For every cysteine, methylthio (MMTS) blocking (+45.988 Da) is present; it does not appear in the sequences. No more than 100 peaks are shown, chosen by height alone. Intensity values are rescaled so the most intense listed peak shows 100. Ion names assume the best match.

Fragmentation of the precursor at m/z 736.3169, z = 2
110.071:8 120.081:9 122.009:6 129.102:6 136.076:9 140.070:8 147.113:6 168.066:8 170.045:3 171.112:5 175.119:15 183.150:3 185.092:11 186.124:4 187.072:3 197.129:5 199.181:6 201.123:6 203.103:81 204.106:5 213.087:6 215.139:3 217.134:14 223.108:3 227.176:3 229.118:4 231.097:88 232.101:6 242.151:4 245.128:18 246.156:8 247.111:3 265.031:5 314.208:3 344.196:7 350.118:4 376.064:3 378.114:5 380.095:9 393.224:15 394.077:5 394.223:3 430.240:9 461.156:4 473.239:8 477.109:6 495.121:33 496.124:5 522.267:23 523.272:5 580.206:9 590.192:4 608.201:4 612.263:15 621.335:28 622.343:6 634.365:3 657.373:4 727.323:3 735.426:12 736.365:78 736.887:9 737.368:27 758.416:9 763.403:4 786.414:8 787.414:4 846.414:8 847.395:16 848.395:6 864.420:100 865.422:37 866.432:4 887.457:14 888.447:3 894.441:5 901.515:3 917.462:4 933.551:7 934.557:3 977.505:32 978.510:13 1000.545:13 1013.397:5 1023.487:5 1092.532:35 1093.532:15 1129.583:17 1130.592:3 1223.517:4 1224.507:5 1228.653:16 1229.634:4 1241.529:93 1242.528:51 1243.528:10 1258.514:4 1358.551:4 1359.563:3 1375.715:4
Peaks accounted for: imm F 120.081 | y1 175.119 | internal-DI-CO 201.123 | a2 203.103 | a2 iso1 204.106 | b2-H2O 213.087 | internal-DI 229.118 | b2 231.097 | b2 iso1 232.101 | internal-IQ 242.151 | y2 246.156 | internal-CD 265.031 | internal-ECD-H2O 376.064 | internal-CDI 378.114 | b3 380.095 | y3 393.224 | internal-ECD 394.077 | b4-H2O 477.109 | b4 495.121 | b4 iso1 496.124 | y4 522.267 | y4 iso1 523.272 | a5 580.206 | b5-H2O 590.192 | b5 608.201 | y10-H2O^2+ 612.263 | y5 621.335 | y5 iso1 622.343 | y7-H2O 846.414 | y7-NH3 847.395 | y7-NH3 iso1 848.395 | y7 864.420 | y7 iso1 865.422 | y7 iso2 866.432 | y8 977.505 | y8 iso1 978.510 | y9 1092.532 | y9 iso1 1093.532 | y10-H2O 1223.517 | y10-NH3 1224.507 | y10 1241.529 | y10 iso1 1242.528 | y10 iso2 1243.528
Candidates, best first: {"TECDIQDVEFAR": "99%"}
Chemical formula: C60H94N16O23S2
Calculated monoisotopic mass: 1470.6119 Da
Intensity explained: 65%
Cleavages seen: 9 of 11
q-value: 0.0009
Protein: Coronin-7 (Coro7, O35828)
Location: 785-796
Precursor neutral mass: 1470.619 Da
Order taken from the database: T1-E2, Q6-D7

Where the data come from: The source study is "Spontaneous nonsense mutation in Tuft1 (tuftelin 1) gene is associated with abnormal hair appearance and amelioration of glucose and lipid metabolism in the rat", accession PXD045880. Sample origin: Rattus norvegicus. Experimental condition: strain: BXH6 recombinant inbred; material: liver; genotype: wild type. The enzyme used for digestion was trypsin. MS/MS on Orbitrap Exploris 480, fragmentation by HCD.